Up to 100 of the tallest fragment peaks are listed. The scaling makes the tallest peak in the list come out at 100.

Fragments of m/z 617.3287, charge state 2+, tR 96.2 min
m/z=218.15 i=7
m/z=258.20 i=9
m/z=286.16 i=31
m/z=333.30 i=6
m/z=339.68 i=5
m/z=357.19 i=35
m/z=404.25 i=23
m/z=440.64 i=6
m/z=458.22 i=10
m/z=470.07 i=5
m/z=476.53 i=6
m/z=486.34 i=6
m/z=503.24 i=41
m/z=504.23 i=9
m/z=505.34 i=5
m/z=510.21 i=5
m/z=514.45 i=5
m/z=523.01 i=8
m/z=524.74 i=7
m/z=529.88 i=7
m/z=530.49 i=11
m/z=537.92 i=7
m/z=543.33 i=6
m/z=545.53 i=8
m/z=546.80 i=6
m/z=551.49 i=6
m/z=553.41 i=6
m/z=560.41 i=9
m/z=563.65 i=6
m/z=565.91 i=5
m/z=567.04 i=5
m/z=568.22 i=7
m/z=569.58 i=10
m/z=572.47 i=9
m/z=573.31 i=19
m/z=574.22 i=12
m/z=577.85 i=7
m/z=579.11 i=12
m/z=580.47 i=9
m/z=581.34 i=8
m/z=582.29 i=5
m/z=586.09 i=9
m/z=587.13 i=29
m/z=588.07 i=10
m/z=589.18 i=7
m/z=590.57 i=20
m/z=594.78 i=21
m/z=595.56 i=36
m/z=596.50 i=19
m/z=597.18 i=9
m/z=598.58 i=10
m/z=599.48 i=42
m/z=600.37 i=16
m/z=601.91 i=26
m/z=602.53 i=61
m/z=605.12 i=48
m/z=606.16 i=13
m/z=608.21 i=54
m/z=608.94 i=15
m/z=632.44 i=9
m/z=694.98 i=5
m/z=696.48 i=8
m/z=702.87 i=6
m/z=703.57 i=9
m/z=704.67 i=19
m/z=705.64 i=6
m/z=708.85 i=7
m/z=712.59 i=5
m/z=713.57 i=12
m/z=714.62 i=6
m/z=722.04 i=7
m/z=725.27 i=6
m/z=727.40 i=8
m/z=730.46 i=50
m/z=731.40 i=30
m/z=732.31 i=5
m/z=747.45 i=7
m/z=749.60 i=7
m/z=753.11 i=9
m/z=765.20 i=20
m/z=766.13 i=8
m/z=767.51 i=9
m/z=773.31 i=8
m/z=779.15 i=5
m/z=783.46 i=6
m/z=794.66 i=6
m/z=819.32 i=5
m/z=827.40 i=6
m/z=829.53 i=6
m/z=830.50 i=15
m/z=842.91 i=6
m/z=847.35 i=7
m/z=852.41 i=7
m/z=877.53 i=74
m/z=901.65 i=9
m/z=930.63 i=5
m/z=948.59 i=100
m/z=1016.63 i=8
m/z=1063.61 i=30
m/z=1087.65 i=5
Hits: {"[Carbamidomethyl]-LDAFQVVADAK": "more likely than not"}
Matched peaks:
* 948.59 = y9
* 877.53 = y8
* 602.53 = y6
* 608.21 = precursor-H2O²⁺
* 730.46 = y7
* 503.24 = y5
* 357.19 = b3
* 286.16 = b2
* 1063.61 = y10
* 404.25 = y4
* 830.50 = b7
* 901.65 = b8
* 632.44 = b5
* 258.20 = a2
* 1016.63 = b9
* 218.15 = y2
* 333.30 = y3
* 1087.65 = b10
* 930.63 = y9-H2O

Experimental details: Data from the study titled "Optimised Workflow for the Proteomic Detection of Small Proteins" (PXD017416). Sample origin: Bacillus subtilis subsp. subtilis str. 168. Recorded for this sample: strain: 168 trp+; material: cells; extract: Lys-C digest; method: LTQ Orbitrap Elite, CID. Fragmentation by CID. Fragments were measured at unit resolution, so match them within 0.5 m/z.